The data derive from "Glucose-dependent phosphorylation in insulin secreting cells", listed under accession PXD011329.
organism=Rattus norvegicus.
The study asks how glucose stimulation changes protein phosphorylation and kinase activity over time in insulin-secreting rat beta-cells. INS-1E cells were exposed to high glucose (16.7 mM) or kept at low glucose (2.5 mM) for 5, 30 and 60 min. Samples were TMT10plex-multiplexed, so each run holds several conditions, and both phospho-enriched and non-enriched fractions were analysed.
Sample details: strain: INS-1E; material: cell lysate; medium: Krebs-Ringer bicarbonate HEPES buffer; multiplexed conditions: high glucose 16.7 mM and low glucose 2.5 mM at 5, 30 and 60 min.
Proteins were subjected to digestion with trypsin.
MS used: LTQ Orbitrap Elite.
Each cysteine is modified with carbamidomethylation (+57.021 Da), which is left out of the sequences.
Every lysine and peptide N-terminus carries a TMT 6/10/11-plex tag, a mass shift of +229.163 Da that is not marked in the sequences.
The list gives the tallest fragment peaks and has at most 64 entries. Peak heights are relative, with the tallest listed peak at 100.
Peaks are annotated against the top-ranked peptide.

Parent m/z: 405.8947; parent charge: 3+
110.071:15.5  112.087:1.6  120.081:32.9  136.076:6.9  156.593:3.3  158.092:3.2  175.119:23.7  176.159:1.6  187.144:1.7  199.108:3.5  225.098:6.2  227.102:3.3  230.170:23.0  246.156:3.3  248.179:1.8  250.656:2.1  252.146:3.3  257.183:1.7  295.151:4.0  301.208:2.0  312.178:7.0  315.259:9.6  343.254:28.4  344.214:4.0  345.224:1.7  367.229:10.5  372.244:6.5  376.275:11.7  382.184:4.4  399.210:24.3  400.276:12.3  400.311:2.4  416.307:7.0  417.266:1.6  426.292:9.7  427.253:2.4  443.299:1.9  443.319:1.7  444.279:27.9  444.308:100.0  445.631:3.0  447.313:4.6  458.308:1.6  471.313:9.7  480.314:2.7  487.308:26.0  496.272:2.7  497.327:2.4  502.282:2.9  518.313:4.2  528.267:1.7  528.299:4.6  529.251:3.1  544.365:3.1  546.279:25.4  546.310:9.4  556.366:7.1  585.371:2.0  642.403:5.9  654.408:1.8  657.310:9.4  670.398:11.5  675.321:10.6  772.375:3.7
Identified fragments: 110.071 is immonium H, 112.087 is immonium R-NH3, 120.081 is immonium F, 156.593 is y2++, 158.092 is y1-NH3, 175.119 is y1, 199.108 is int. TP, 225.098 is int. SH, 227.102 is int. PE, 230.170 is whole tag, 295.151 is y2-NH3, 312.178 is y2, 315.259 is a1, 343.254 is b1, 382.184 is y3-NH3, 399.210 is y3, 416.307 is a2, 426.292 is b2-H2O, 528.267 is y4-H2O, 529.251 is y4-NH3, 546.279 is y4, 642.403 is a4, 657.310 is y5-H2O, 670.398 is b4, 675.321 is y5, 772.375 is y6
Peptide: LTPEFSHR
Probability: 99%
Also possible: none close
Elemental formula: C52[13C]4H87N14[15N]O15
Intensity explained: 49%
Backbone bonds with an ion: 7 of 7
Source protein: Glutathione S-transferase LANCL1 (Lancl1, Q9QX69)
Location: 28-35